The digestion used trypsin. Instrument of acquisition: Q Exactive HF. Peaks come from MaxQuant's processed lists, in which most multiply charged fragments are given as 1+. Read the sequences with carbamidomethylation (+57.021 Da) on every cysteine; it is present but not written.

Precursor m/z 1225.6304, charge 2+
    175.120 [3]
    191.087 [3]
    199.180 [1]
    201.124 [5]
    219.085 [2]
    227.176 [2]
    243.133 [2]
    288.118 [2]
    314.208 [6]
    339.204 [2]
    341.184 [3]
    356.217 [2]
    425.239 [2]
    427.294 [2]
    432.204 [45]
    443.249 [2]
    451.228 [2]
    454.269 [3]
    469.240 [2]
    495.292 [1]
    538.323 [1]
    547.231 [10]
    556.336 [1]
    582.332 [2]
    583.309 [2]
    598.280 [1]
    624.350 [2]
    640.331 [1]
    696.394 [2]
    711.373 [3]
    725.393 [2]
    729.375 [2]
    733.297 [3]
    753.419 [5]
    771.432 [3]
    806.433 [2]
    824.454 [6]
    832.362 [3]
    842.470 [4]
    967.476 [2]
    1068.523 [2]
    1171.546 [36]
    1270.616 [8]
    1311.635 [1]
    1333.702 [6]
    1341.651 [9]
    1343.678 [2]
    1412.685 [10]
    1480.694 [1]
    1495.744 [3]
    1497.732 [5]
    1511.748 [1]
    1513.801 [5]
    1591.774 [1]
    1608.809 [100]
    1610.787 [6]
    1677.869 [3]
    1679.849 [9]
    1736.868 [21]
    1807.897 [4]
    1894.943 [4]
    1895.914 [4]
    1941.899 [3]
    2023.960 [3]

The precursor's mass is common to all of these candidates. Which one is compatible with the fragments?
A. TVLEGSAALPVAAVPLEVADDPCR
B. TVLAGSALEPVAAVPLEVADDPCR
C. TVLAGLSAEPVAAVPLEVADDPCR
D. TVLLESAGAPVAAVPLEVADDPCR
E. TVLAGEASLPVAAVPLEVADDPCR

D fits best. b and y ions matched to peaks: 16 for A, 14 for B, 15 for C, 21 for D and 15 for E.

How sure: very strong, 99%
Peaks accounted for: y1 +R = 175.120 | y3 +PC = 432.204 | y4 +D = 547.231 | y6 +AD = 733.297 | y7 +V = 832.362 | y10 +PLE = 1171.546 | y11 +V = 1270.616 | y12 +A = 1341.651 | y13 +A = 1412.685 | y14 +V = 1511.748 | y15 +P = 1608.809 | y16 +A = 1679.849 | y17 +G = 1736.868 | y18 +A = 1807.897 | y19 +S = 1894.943 | b2 +TV = 201.124 | b3 +L = 314.208 | b4 +L = 427.294 | b5 +E = 556.336 | b8 +SAG = 771.432 | b9 +A = 842.470 | y15-NH3 = 1591.774 | b5-H2O = 538.323 | b7-H2O = 696.394 | b8-H2O = 753.419 | b9-H2O = 824.454 | internal LL-CO = 199.180 | internal LL = 227.176 | internal LE = 243.133 | internal ESA = 288.118 | internal APVA = 339.204 | internal LLE = 356.217 | internal LLES = 443.249